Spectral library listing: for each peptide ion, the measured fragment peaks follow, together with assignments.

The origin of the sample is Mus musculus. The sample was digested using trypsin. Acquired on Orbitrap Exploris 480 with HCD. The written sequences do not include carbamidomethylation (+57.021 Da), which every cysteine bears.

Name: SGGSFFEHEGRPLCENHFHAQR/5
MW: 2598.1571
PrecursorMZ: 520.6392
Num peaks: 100
110.0713 53 immonium H
115.0500 8
117.0659 64 a2
120.0808 100 immonium F
129.1022 60
136.0752 8
145.0608 70 b2
147.1131 11
157.0604 6
175.1194 14 y1
191.0841 6
200.1396 26
202.0819 16 b3
207.1133 16
219.0802 7
235.1069 6
256.1409 17 y4 2+
267.1083 8
267.1470 6
274.1180 8
288.2042 13
329.6740 15 y5 2+
331.1387 6
374.2154 22 y3
398.2034 8 y6 2+
421.1773 6
421.2424 42
423.2249 8
464.7108 23
472.7281 44
491.2294 7
511.2752 50 y4
512.7435 7
517.2405 7 p-NH3 5+
517.4370 9 p-NH3 5+ iso1
541.2636 21 y13 3+
541.7565 19
542.0120 29
542.5016 7
551.2820 6
574.2657 7
574.5057 6
578.5190 47
578.7704 59
584.2737 20 y14 3+
595.7800 13
596.0248 14
596.2739 15
600.2764 29
600.5276 39
600.7817 30
610.0314 8
610.2784 37
610.5272 18
614.5327 57
614.7845 79
615.0352 64
619.2820 9
620.2844 15
624.2870 24
624.5168 21
624.6291 8
625.0513 12
628.7905 69
629.0400 82
629.2900 77
629.9633 57 y15 3+
645.3549 10
652.3248 10
658.3427 23 y5
659.3328 7
661.6317 6
666.9742 15
667.3066 22
672.9796 47 y16 3+
680.2961 6
704.8286 12 y11 2+
716.3234 14
722.0023 88 y17 3+
754.4532 6
765.3513 7
771.0228 26 y18 3+
795.3829 7
800.0369 12 y19 3+
811.3885 8 y13 2+
811.8924 10 y13 2+ iso1
821.4230 10
827.3673 7
830.8593 7
831.3645 10
841.4813 70
847.3915 7
859.8723 6
875.9262 12 y14 2+
876.4105 11
885.4019 6
927.8939 6
928.4144 12
944.4503 31 y15 2+
945.4402 10
P(correct): 99%